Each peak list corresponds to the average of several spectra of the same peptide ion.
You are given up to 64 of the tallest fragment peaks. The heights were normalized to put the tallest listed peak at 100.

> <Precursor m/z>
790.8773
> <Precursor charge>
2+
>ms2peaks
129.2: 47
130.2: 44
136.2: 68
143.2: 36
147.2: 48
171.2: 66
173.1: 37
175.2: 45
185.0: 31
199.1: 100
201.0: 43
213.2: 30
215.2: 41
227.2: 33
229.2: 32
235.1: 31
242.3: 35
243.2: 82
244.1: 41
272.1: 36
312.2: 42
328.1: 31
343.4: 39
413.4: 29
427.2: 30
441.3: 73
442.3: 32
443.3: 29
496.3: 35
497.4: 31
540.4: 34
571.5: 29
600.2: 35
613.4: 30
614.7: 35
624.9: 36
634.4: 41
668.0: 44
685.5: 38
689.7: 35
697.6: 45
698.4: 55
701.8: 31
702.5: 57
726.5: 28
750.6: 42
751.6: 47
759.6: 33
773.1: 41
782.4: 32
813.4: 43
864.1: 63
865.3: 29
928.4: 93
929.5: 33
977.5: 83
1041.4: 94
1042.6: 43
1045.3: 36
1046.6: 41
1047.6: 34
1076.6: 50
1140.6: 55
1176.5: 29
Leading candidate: VVLEVLDDSDSSM[Oxidation]R [almost certain, 99%]
Mods: oxidation on M13; Elemental formula: C64H109N17O27S; Share of listed intensity explained: 29%
Annotation: 171.2 a2, 175.2 y1, 199.1 b2, 312.2 b3, 413.4 a4, 441.3 b4, 496.3 y4, 540.4 b5, 698.4 y6, 813.4 y7, 928.4 y8, 929.5 y8 iso1, 1041.4 y9, 1140.6 y10

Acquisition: Origin (species): Zea mays. The experiment used HCD for fragmentation. Fragments were measured at unit resolution, so match them within 0.5 m/z.